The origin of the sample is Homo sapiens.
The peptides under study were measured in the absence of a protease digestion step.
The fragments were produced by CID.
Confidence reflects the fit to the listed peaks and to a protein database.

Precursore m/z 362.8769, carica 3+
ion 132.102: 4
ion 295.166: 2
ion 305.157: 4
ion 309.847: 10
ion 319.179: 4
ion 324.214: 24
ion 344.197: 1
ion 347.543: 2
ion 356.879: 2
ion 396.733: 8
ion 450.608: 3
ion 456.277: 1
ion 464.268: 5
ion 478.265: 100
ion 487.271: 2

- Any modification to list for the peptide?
  Negative.

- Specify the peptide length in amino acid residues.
  Peptide length = 9 residues.

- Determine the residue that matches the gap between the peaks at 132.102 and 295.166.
  gap=163.064; residue=tyrosine (Y); residue mass=163.063

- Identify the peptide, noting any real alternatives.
  IRHGRTAYL - 99%

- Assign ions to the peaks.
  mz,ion
132.102,y_1+ +L
295.166,y_2+ +Y
487.271,y_8++
464.268,b_4+
396.733,b_7++ +RTA
478.265,b_8++ +Y

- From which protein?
  Prostaglandin E2 receptor EP2 subtype (PTGER2, P43116), residues 189 to 197.